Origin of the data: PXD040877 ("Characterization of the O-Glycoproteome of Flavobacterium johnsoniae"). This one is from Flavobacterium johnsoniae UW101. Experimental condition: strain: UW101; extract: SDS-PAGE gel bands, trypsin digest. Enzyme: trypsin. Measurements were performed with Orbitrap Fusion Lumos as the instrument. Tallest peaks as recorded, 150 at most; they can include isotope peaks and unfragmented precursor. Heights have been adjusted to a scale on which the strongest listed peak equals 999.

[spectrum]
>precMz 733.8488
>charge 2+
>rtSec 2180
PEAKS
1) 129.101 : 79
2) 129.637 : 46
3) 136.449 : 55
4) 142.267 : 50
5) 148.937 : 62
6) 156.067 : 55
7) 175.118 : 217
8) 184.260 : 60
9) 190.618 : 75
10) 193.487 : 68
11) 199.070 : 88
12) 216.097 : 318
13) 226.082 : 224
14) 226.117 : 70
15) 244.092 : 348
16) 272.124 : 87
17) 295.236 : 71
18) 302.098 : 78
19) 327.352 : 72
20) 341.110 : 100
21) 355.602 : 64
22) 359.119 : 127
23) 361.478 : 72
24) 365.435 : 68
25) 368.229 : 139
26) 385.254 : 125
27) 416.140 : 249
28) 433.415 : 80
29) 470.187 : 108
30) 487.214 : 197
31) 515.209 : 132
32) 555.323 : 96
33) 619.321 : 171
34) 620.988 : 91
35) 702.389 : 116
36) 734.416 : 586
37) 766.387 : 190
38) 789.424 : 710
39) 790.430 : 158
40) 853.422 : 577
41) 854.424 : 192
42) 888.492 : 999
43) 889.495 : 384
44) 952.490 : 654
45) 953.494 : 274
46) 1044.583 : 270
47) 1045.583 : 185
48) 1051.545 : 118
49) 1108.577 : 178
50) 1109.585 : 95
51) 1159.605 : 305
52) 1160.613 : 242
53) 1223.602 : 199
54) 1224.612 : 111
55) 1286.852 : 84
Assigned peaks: 175.118 = y1 | 385.254 = y3 | 619.321 = y5 | 766.387 = y6 | 853.422 = y7 | 952.490 = y8 | 1108.577 = y10 | 1223.602 = y11 | 244.092 = b2 | 359.119 = b3 | 416.140 = b4 | 515.209 = b5 | 368.229 = y3-NH3 | 555.323 = y5-CH4SO | 702.389 = y6-CH4SO | 789.424 = y7-CH4SO | 888.492 = y8-CH4SO | 1044.583 = y10-CH4SO | 1159.605 = y11-CH4SO | 226.082 = b2-H2O | 341.110 = b3-H2O | 216.097 = a2 | 487.214 = a5 | 272.124 = int N(deam)GV | 302.098 = int EN(deam)G | 790.430 = y7-CH4SO isotope | 854.424 = y7 isotope | 889.495 = y8-CH4SO isotope | 953.494 = y8 isotope | 1045.583 = y10-CH4SO isotope | 1109.585 = y10 isotope | 1160.613 = y11-CH4SO isotope | 1224.612 = y11 isotope
Match: NEN(deam)GVVSFSM(ox)PIR
Assignment confidence: 0.99
Formula: C62H99N17O22S; Matched intensity: 80%; Cleavages seen: 9 of 12; Precursor neutral mass: 1465.683 Da; Residues the ladder does not order: N1-E2, S9-M10, P11-I12